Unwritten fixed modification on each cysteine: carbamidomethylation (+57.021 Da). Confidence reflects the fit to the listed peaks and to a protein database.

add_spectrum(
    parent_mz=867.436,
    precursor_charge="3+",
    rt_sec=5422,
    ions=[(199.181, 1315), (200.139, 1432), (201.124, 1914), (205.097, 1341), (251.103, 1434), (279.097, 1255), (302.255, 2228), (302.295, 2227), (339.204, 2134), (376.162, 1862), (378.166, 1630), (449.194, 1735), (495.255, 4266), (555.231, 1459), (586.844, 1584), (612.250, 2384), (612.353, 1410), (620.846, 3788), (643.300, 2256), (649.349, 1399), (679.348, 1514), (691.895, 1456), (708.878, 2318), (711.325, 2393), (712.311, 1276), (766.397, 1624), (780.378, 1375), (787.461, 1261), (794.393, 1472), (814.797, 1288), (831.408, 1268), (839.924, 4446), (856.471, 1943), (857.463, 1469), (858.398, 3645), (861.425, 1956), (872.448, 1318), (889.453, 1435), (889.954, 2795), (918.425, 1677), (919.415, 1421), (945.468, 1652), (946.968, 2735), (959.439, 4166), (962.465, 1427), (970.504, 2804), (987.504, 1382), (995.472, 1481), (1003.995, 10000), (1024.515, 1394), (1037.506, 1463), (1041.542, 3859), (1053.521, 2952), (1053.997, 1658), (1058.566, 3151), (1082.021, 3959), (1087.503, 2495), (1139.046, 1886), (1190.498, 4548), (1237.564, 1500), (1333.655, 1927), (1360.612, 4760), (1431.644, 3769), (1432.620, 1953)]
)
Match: [Gln->pyro-Glu]-QVLNGVNDVFDEDTQRGTDLIIR
ID confidence: firm, 99%
Modifications: cyclisation to pyroglutamate on the N-terminus
Calculated monoisotopic mass: 2599.2878 Da
Share of listed intensity explained: 32%
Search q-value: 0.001
Measured neutral mass: 2599.286 Da
Order not shown by the fragments: Q1-L3, E12-D13, T14-R16, G17-R23
Peak assignments: 787.461 = y7; 586.844 = y10 2+; 708.878 = y12 2+; 766.397 = y13 2+; 839.924 = y14 2+; 889.453 = y15 2+; 946.968 = y16 2+; 1003.995 = y17 2+; 1053.521 = y18 2+; 1082.021 = y19 2+; 1139.046 = y20 2+; 495.255 = b5; 831.408 = y14-NH3 2+; 995.472 = y17-NH3 2+; 861.425 = prec-H2O 3+; 889.954 = y15 2+ isotope

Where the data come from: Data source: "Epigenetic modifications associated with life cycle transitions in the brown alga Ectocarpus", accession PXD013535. Organism: Ectocarpus siliculosus. Conditions of this sample: strain: Ec32; material: histones from isolated nuclei; extract: acid-extracted histones, SDS-PAGE gel band, protease digest. Proteolytic enzyme: trypsin. Tandem mass spectra were obtained on Q Exactive HF-X by means of HCD fragmentation.